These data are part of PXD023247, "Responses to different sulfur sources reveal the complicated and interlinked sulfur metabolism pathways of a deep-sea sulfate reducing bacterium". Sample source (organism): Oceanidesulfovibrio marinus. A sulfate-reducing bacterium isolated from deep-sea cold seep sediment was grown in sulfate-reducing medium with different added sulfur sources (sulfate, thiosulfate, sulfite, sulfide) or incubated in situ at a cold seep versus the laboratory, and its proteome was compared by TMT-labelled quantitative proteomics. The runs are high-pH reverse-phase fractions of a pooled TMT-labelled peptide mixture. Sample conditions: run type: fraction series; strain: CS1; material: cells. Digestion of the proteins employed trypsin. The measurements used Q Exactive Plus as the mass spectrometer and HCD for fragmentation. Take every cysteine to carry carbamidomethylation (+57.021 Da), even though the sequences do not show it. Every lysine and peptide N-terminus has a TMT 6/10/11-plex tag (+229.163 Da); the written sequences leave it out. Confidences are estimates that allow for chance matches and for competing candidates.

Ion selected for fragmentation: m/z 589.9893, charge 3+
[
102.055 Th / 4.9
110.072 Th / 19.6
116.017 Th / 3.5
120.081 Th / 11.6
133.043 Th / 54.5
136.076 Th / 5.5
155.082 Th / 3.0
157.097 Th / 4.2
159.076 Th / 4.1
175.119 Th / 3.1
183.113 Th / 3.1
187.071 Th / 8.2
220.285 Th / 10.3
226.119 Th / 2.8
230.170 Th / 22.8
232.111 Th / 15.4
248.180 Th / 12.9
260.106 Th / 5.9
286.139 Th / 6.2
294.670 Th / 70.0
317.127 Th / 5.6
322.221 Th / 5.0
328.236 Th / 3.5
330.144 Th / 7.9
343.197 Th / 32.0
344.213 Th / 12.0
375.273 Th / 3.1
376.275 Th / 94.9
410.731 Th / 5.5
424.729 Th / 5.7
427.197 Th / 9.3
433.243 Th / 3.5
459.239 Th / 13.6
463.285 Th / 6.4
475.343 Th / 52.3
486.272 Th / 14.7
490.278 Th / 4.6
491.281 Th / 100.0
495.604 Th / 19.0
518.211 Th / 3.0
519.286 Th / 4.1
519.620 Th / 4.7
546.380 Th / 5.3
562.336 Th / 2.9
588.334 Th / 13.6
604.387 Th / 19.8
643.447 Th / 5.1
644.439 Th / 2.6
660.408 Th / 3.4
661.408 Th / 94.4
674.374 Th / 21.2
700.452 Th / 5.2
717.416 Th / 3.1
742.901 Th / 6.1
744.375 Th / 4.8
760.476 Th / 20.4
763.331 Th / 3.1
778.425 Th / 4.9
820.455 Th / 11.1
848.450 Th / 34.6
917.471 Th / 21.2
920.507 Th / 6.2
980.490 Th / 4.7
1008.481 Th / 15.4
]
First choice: NFPPYCVGEVK
How sure: firm
Modified residues: only the fixed ones | Calculated monoisotopic mass: 1766.9431 Da | Mass error: +1.7 ppm | Explained intensity: 64% | Backbone bonds with an ion: 9 of 10 | Protein's organism: Oceanidesulfovibrio marinus | Neutral mass: 1766.946 Da | Specificity: one end was not made by the enzyme | Order taken from the database: P4-Y5
Ion assignments:
376.28 y1 +K
475.34 y2 +V
604.39 y3 +E
661.41 y4 +G
760.48 y5 +V
920.51 y6 +C
344.21 b1 +N
491.28 b2 +F
588.33 b3 +P
848.45 b5 +PY
1008.48 b6 +C
463.29 a2
820.46 a5
980.49 a6
157.10 internal VG
159.08 internal GE-CO
187.07 internal GE
232.11 internal CV-CO
260.11 internal CV
286.14 internal VGE
317.13 internal CVG
102.06 Imm-E
120.08 Imm-F
133.04 Imm-C(cam)
136.08 Imm-Y
230.17 tag ion